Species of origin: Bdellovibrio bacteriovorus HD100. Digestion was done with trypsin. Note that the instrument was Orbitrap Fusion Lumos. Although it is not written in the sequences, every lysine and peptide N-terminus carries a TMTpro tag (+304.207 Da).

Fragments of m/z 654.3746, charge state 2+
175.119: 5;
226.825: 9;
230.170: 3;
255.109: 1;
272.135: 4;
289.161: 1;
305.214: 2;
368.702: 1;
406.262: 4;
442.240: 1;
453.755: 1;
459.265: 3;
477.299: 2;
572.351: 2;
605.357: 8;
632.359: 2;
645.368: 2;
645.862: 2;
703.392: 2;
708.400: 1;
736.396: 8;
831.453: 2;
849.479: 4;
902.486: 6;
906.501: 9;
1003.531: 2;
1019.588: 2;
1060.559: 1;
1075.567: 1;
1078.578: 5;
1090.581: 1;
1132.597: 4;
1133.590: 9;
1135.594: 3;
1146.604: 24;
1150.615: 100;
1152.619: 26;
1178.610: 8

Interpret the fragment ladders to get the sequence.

The precursor has m/z 654.3746 and charge 2+, which gives a neutral mass of 1306.735 Da.

y series, read from the C-terminus, starting from water plus a proton (19.018):
y1 175.119: +156.101 = R
y2 289.161: +114.042 = N
y4 459.265: +170.104 = a gap that fits A + V, or G + L/I (order open)
y5 572.351: +113.086 = L/I
y6 703.392: +131.041 = M
y7 831.453: +128.061 = Q
y8 902.486: +71.033 = A
From the last y ion to the intact peptide (MH+): 405.26 = T with the terminal +304.21

b ions in order from the N-terminus, measured from a proton (1.007):
b1 406.262: +405.255 = T with the terminal +304.21
b2 477.299: +71.037 = A
b3 605.357: +128.058 = Q
b4 736.396: +131.039 = M
b5 849.479: +113.083 = L/I
b6 906.501: +57.022 = G
b7 1019.588: +113.087 = L/I
Last b ion to MH+ minus water: 270.14 = a gap that fits N + R (order open)

For the matched peptide, TAQMLGINR, the calculated mass is 1306.735 Da. The masses do not tell L from I, so that choice is not read from the ladders.

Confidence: 99%
Assigned peaks: 175.119 is y1 | 289.161 is y2 | 459.265 is y4 | 572.351 is y5 | 703.392 is y6 | 831.453 is y7 | 902.486 is y8 | 406.262 is b1 | 477.299 is b2 | 605.357 is b3 | 736.396 is b4 | 849.479 is b5 | 906.501 is b6 | 1019.588 is b7 | 272.135 is y2-NH3 | 442.240 is y4-NH3 | 708.400 is a4 | 645.368 is parent-H2O 2+ | 645.862 is parent-NH3 2+ | 305.214 is cleaved tag